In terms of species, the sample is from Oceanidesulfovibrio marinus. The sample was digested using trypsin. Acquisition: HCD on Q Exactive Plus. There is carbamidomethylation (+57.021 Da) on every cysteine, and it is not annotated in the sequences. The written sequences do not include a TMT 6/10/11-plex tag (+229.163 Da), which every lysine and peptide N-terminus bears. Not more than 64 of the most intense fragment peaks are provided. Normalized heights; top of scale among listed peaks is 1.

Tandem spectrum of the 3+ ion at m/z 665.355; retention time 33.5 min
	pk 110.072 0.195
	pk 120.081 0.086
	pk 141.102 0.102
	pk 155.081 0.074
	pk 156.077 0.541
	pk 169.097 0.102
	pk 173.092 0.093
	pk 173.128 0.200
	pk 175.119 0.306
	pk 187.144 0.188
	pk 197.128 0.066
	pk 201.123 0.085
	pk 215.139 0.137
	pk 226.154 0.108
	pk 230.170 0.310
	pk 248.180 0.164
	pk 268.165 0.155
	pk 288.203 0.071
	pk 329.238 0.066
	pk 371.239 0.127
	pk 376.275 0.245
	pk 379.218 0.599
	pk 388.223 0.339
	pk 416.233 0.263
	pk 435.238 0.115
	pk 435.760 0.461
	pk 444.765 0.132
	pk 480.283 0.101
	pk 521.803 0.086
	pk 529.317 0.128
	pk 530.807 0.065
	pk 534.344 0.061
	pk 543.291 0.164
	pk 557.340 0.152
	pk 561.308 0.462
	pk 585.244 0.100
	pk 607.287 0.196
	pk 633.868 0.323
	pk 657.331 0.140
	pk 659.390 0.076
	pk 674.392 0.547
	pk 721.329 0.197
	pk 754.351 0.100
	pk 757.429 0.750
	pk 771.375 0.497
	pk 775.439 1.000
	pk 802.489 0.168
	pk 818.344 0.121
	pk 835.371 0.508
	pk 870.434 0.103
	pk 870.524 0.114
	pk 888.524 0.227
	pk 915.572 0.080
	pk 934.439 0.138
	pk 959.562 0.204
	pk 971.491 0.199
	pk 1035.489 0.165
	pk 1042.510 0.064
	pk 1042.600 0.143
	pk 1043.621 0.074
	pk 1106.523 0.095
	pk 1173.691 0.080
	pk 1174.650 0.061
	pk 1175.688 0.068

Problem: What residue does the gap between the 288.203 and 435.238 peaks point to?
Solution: Difference 147.035, in line with methionine (M) with oxidation (residue mass 147.035).

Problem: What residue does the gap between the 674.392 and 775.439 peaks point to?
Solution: Gap of 101.047 observed, consistent with residue mass 101.048 for threonine (T).

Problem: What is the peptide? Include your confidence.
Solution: ETTITIATVNNGDM[Oxidation]IR
Confidence: 0.99

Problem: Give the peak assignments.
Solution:
  775.44 b5
  757.43 b5-H2O
  674.39 b4
  835.37 y7
  771.38 y7-CH4SO
  561.31 b3
  230.17 cleaved tag
  175.12 y1
  888.52 b6
  959.56 b7
  173.13 internal TV-CO
  971.49 y9-CH4SO
  721.33 y6
  607.29 y5
  187.14 internal TI-CO
  1035.49 y9
  543.29 y5-CH4SO
  1042.60 b8-H2O
  657.33 y6-CH4SO
  934.44 y8
  215.14 internal TI
  371.24 y3-CH4SO
  818.34 y7-NH3
  435.24 y3
  1106.52 y10
  173.09 internal AT
  201.12 internal TV
  155.08 internal AT-H2O
  288.20 y2
  197.13 internal TI-H2O

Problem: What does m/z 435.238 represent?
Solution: What appears at m/z 435.238 is y3, namely the last 3 residues (MIR), charge 1+.